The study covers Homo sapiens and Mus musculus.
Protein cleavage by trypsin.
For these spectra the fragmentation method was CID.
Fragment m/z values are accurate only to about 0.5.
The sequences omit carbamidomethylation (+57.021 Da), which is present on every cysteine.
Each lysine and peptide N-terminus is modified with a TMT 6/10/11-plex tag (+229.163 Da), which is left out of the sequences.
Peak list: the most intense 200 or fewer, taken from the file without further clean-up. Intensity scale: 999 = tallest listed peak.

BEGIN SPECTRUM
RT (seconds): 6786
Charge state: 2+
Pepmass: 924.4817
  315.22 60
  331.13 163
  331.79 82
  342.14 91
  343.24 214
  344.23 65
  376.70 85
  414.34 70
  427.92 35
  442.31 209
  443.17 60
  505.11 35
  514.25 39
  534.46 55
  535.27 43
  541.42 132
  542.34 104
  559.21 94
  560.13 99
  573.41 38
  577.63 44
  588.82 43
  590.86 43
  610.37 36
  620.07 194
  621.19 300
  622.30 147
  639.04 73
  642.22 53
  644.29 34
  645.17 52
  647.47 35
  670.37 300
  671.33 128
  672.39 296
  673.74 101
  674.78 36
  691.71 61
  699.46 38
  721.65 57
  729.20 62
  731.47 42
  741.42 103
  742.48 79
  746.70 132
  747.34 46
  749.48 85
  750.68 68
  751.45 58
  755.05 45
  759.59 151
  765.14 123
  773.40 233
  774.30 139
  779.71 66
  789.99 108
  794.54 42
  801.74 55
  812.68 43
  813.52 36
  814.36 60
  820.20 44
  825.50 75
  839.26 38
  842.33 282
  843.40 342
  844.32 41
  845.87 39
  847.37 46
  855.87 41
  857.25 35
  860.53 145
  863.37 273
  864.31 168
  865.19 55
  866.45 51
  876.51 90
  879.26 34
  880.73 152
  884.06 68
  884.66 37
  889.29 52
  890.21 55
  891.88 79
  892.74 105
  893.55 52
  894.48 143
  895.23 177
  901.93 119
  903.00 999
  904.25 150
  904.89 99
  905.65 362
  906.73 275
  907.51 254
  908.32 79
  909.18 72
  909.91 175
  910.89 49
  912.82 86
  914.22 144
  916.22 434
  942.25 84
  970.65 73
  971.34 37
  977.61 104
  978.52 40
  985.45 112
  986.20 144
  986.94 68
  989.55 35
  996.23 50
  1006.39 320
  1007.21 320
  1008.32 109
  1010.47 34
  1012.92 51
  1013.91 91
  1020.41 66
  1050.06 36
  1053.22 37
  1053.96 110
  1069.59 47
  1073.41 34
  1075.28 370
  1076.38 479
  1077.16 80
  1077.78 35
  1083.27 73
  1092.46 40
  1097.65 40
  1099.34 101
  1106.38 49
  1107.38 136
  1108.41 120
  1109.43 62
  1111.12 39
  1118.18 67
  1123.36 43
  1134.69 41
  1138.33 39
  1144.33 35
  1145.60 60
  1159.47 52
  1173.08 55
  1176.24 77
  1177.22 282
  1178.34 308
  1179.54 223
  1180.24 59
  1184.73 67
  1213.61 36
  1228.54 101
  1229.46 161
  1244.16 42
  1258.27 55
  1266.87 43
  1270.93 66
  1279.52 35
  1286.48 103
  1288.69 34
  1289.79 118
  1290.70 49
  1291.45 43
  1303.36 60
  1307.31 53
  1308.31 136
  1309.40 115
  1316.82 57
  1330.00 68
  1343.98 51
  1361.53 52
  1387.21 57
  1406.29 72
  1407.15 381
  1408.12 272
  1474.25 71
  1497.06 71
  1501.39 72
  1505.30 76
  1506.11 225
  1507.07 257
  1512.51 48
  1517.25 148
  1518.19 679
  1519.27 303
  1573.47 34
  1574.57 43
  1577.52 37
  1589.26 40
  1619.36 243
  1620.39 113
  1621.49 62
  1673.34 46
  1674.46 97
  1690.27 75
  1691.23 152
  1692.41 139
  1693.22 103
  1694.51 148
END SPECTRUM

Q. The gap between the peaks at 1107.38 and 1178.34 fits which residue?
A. With a residue mass of 71.04, alanine (A) matches the gap of 70.96.

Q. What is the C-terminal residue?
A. Arginine, R.

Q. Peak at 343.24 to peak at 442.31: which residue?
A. With a residue mass of 99.07, valine (V) matches the gap of 99.07.

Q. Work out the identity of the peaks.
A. y(5) = 620.07, y(6) = 749.48, y(8) = 1006.39, y(9) = 1107.38, y(10) = 1178.34, b(1) = 343.24, b(2) = 442.31, b(3) = 541.42, b(4) = 670.37, b(5) = 741.42, b(6) = 842.33, b(9) = 1228.54, a(1) = 315.22, a(2) = 414.34, precursor-NH3^2 = 916.22, b(2)+i = 443.17, b(4)+i = 671.33, y(9)+i = 1108.41, y(10)+i = 1179.54

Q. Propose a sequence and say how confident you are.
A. LVVEATPCETGWTR
Posterior probability: 0.99
Competing matches: none found

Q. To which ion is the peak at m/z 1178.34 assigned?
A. Peak at m/z 1178.34, assigned y(10): the last 10 residues (ATPCETGWTR), charge 1+.

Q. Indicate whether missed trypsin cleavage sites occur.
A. Count: 0.

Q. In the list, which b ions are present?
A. b1, b2, b3, b4, b5, b6 and b9.